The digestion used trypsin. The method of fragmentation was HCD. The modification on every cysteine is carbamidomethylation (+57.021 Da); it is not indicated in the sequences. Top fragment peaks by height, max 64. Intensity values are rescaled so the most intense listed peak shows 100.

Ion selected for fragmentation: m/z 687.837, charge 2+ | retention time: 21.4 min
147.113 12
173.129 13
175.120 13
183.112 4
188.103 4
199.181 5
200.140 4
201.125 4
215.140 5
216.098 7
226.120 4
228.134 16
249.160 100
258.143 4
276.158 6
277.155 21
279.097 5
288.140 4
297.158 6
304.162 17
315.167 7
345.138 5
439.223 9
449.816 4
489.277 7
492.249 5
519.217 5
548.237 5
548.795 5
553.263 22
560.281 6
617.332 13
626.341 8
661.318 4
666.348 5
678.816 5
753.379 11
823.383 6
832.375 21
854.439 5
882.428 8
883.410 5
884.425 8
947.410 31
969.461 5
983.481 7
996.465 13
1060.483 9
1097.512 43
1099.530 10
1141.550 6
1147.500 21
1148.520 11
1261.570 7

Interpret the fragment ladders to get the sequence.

The neutral mass calculated from the precursor m/z 687.837 and charge 2+ is 1373.659 Da.

For the y series, read from the C-terminus and start from water plus a proton (19.018):
y1 175.120: +156.102 = R
y2 304.162: +129.042 = E
y4 548.237: +244.075 = a gap consistent with D + E, or M(+15.99) + P
y5 661.318: +113.081 = L/I
y7 832.375: +171.057 = a gap consistent with G + N
y8 947.410: +115.035 = D
y9 1060.483: +113.073 = L/I
y11 1261.570: +201.087 = a gap consistent with N + S
Last y ion to whole peptide (MH+): 113.10 = L/I

b ladder (N-terminus first), start = proton (1.007):
b2 228.134: +227.127 = a gap consistent with A + R, or L/I + N, or Q + V
b3 315.167: +87.033 = S

Joining the ladders at b 228.134 and y 1261.570: 114.03 = N

So far the sequence reads LNSLD{171.057}L{244.075}ER, with masses in place of the unread parts. L stands for leucine or isoleucine, which have the same mass.

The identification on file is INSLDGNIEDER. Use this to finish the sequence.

171.057 = GN (calculated 171.064)
244.075 = ED (calculated 244.070)
Whole peptide: calculated 1373.642 Da, measured 1373.659.

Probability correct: 90%
What each peak is: 947.410 (y8); 832.375 (y7); 304.162 (y2); 228.134 (b2); 175.120 (y1); 1060.483 (y9); 315.167 (b3); 1261.570 (y11); 297.158 (b3-H2O); 548.237 (y4); 678.816 (precursor-H2O²⁺); 200.140 (a2); 661.318 (y5)
Looks chimeric with: YITNESINYEK [z=2] - 147.113 (y1); 276.158 (y2); 277.155 (b2); 439.223 (y3); 492.249 (b4); 553.263 (y4); 666.348 (y5); 753.379 (y6); 882.428 (y7); 996.465 (y8); 1097.512 (y9)